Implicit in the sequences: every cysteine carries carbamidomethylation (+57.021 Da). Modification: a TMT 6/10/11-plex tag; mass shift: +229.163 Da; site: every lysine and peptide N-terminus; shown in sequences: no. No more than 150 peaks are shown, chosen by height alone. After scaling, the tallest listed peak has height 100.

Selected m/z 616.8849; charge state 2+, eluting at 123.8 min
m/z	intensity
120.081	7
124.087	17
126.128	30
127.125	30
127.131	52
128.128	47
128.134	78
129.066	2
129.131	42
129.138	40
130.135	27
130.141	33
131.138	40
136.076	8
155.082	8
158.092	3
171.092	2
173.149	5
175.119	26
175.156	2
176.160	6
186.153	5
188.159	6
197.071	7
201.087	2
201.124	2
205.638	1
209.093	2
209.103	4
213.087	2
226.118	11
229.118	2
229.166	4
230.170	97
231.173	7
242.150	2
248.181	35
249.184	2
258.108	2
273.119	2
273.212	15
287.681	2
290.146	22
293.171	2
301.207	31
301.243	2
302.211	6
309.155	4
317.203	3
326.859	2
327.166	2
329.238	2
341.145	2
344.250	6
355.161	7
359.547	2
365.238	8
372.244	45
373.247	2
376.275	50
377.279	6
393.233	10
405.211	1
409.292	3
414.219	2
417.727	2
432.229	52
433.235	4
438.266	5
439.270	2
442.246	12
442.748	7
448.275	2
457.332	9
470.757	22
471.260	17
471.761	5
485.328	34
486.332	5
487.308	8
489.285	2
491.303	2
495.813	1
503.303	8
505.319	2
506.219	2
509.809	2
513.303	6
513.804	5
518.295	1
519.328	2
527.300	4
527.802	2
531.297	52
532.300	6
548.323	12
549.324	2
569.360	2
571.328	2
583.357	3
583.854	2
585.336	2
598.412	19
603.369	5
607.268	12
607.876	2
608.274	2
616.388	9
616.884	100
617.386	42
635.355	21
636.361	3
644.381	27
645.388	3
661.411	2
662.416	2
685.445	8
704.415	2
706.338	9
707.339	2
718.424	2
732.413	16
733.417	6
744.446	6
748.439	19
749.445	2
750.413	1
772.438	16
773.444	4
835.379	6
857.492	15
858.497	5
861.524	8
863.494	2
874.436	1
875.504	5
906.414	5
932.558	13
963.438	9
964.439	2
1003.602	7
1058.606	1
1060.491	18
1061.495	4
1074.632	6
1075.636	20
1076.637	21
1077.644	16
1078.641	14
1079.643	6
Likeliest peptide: AAILSGDK
Reliability: 0.99
Theoretical neutral mass: 1231.7542 Da
Precursor mass error: +0.9 ppm
Matched intensity: 60%
Cleavages seen: 7 of 7
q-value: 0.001
Species: Homo sapiens
Termini: one end was not made by the enzyme
Order not shown by the fragments: none
Ions assigned: 126.128 reporter ion; 127.125 reporter ion; 127.131 reporter ion; 128.128 reporter ion; 128.134 reporter ion; 129.131 reporter ion; 129.138 reporter ion; 130.135 reporter ion; 130.141 reporter ion; 131.138 reporter ion; 230.170 tag ion; 231.173 tag ion 13C; 273.212 a1; 301.207 b1; 302.211 b1 13C; 344.250 a2; 372.244 b2; 373.247 b2 13C; 376.275 y1; 377.279 y1 13C; 457.332 a3; 485.328 b3; 486.332 b3 13C; 491.303 y2; 531.297 y3-NH3; 532.300 y3-NH3 13C; 548.323 y3; 549.324 y3 13C; 598.412 b4; 607.876 precursor-H2O^2+; 616.884 precursor^2+; 617.386 precursor^2+ 13C; 635.355 y4; 636.361 y4 13C; 685.445 b5; 748.439 y5; 749.445 y5 13C; 857.492 b7; 858.497 b7 13C; 861.524 y6; 932.558 y7

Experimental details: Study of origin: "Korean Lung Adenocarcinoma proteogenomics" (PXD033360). Biological source: Homo sapiens. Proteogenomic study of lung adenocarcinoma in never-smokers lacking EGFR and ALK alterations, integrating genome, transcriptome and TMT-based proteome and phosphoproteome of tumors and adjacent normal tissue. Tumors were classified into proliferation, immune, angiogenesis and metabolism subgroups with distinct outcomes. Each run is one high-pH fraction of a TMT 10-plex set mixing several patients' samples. Sample details: material: lung tissue; clinical group: never-smoker lung adenocarcinoma without EGFR or ALK alteration; extract: tryptic peptides, high-pH reversed-phase fraction, global proteome; fraction: 13. The proteins underwent trypsin digestion. Measured on Q Exactive (HCD).